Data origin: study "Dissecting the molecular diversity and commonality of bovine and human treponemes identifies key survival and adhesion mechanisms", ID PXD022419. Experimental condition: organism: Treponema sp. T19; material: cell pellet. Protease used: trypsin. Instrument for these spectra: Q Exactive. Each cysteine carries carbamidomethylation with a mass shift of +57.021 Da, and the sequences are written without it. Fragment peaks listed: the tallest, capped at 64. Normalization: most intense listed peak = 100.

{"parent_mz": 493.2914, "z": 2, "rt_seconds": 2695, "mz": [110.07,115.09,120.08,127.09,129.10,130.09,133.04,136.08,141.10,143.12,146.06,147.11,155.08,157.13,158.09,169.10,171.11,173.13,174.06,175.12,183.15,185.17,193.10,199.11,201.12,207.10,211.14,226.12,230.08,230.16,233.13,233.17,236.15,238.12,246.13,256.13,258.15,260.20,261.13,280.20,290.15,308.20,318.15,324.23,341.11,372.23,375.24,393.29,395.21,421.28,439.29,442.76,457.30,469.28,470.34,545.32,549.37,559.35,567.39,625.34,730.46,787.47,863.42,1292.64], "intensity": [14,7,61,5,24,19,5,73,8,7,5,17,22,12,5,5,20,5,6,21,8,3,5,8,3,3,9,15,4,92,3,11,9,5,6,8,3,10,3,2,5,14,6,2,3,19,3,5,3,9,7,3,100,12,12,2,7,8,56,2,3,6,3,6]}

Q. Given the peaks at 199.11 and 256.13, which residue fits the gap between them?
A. The interval measures 57.02 and matches glycine (G), residue mass 57.02.

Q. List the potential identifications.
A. TPGYPPLLK, probability 99%

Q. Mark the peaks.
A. 129.10 y1-H2O | 130.09 y1-NH3 | 136.08 imm Y | 147.11 y1 | 171.11 a2 | 199.11 b2 | 238.12 b3-H2O | 256.13 b3 | 260.20 y2 | 308.20 int PPL | 318.15 int PGY | 324.23 int PLL | 421.28 int PPLL | 442.76 y8(2+) | 470.34 y4 | 567.39 y5 | 625.34 int PGYPPL | 730.46 y6 | 787.47 y7

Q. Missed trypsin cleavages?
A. Missed cleavages: none.

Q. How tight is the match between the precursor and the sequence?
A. Error in ppm: +3.9 (calculated m/z 493.2895).

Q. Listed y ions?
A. y1, y2, y4, y5, y6, y7 and y8.

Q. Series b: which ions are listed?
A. b2 and b3.